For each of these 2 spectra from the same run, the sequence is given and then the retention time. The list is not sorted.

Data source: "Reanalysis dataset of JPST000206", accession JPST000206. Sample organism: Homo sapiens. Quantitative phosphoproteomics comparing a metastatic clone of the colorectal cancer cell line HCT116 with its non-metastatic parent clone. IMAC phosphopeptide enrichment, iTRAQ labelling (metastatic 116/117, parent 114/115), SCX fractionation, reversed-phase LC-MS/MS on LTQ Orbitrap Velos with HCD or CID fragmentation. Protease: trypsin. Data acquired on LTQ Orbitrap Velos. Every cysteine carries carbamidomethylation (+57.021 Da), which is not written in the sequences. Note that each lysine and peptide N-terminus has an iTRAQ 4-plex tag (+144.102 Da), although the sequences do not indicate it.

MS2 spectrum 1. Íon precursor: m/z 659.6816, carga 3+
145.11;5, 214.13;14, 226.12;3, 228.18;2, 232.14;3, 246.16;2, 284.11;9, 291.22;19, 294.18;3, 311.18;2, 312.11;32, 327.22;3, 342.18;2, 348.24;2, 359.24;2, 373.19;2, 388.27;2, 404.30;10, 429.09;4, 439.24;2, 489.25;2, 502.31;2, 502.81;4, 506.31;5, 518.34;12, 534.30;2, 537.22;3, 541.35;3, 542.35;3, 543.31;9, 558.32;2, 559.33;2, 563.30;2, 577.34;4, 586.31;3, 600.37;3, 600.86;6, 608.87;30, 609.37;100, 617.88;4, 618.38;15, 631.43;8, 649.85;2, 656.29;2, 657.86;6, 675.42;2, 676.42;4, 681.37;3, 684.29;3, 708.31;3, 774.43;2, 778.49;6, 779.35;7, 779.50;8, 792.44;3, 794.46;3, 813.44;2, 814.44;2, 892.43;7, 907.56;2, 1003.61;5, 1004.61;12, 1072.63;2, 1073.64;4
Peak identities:
y1 291.22
y10 2+ 543.31
b6 779.35
b7 892.43
y4 506.31
cleaved tag 145.11
y5 577.34
b2-H3PO4 327.22
y7 792.44
b5 708.31
b7-H3PO4 794.46
b6-H3PO4 681.37
y10-H2O 2+ 534.30
y2 348.24
y5-H2O 559.33
y7-H2O 774.43
First choice: LS(ph)PGEALPPVSQAGTGK (confidence 0.98)
tR = 76.6 min

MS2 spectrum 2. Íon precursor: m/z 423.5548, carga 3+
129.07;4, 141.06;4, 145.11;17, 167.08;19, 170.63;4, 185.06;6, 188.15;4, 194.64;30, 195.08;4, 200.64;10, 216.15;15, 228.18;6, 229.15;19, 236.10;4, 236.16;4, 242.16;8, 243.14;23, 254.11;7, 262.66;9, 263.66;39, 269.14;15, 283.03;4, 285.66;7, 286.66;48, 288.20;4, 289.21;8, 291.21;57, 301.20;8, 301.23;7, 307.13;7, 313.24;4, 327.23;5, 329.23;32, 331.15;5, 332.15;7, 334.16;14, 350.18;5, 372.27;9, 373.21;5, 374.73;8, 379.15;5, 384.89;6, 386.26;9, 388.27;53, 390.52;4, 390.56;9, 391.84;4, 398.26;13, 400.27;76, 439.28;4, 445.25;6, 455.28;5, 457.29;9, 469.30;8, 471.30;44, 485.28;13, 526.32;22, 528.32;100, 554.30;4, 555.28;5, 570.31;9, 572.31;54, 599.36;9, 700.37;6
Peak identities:
b5 528.32
b3 400.27
y1 291.21
y4-H3PO4 572.31
y2 388.27
y4-H3PO4 2+ 286.66
b4 471.30
b2 329.23
y2 2+ 194.64
y3-H3PO4 2+ 229.15
cleaved tag 145.11
b1 216.15
b6 599.36
y3-H3PO4 457.29
a3 372.27
a2 301.23
y6-H3PO4 700.37
internal AG 129.07
a1 188.15
internal DS(ph) 283.03
First choice: ALAAGADS(ph)PK (confidence 0.99)
tR = 19.0 min